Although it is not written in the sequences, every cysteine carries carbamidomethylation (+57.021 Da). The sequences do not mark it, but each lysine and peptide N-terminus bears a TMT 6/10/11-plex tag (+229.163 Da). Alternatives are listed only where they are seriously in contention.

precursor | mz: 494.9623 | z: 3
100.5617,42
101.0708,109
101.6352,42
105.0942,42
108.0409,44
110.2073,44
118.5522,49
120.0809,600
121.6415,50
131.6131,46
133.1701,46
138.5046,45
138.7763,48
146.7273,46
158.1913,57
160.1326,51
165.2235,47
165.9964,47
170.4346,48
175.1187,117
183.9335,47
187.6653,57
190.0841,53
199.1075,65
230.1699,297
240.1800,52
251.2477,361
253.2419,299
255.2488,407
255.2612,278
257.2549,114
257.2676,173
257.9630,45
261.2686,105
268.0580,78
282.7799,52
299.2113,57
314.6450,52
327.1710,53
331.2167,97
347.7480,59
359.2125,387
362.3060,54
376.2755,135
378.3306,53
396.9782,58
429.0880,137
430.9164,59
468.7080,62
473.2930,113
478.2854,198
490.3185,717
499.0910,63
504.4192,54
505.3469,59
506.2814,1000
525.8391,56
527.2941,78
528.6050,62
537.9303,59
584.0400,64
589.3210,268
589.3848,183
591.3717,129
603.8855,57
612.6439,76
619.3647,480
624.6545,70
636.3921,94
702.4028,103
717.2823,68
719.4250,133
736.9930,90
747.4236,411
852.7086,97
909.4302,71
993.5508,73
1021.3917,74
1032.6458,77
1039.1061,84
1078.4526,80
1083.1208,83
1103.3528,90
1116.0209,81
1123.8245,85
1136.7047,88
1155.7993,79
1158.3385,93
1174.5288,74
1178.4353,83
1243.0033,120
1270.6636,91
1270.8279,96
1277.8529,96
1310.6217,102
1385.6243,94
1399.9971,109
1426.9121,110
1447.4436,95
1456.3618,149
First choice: EFLQFVNK - 0.99
Modified residues: only the fixed ones; Calculated monoisotopic mass: 1481.8648 Da; Share of listed intensity explained: 41%; Bond coverage: 7 of 7; From protein: Aspartyl aminopeptidase (A0A3Q2CGC0); Location: 17-24; Taxon: Cyprinodon variegatus; Neutral mass: 1481.865 Da; Order not fixed by the main ion series: none
Annotation: b2 506.2814; y2 490.3185; immonium F 120.0809; b3 619.3647; b4 747.4236; b1 359.2125; cleaved tag 230.1699; a2 478.2854; y3 589.3848; y1 376.2755; y4-17 719.4250; a3 591.3717; y2-17 473.2930; immonium Q 101.0708; a1 331.2167; b6 993.5508

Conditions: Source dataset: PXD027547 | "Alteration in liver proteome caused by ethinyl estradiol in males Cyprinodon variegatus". The sample was prepared from Cyprinodon variegatus. Recorded for this sample: run type: fraction series; material: liver; sex: male; TMT mix: 5 ethinyl estradiol 100 ng/L pools and 5 solvent control (DMSO) pools; time: 7 days exposure. Digestion enzyme: trypsin. The instrument used was LTQ Orbitrap Elite.